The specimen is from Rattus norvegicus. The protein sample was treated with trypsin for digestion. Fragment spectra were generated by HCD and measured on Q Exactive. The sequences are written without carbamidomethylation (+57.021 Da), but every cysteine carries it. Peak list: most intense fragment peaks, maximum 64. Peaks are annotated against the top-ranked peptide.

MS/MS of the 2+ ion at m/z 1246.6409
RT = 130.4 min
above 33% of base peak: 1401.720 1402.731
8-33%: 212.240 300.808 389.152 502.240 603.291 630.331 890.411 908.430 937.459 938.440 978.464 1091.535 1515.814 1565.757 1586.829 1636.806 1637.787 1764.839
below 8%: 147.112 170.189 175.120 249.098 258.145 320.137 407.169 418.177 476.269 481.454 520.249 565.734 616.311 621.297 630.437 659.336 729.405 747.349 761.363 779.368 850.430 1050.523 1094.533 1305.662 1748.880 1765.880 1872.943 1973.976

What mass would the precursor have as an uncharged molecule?
A neutral mass of 2491.267 Da follows from (m/z − 1.00728) × 2.

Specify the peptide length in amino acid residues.
It contains 23 residues.

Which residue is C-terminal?
That is arginine (R).

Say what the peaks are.
175.120: y1 | 249.098: b2 | 258.145: internal SLG | 320.137: b3 | 389.152: b4-H2O | 407.169: b4 | 502.240: b5-H2O | 520.249: b5 | 603.291: b6-H2O | 621.297: b6 | 747.349: y6 | 761.363: b8-H2O | 779.368: b8 | 890.411: b9-NH3 | 978.464: b10 | 1091.535: b11 | 1094.533: y9 | 1401.720: y12 | 1402.731: y12 isotope

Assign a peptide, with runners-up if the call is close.
(pyro)-QHASLTGTQALPPLFSLGYHQSR
Conf.: secure, 99%

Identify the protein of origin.
Glucosidase II alpha subunit (Ganab, D3ZAN3), residues 400 to 422; it is shared, with other genes numbering 1.

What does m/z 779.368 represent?
You are looking at b8 at m/z 779.368, which corresponds to the first 8 residues (QHASLTGT), charge 1+.

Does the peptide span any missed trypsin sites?
The peptide contains none.

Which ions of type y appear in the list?
y1, y6, y9 and y12.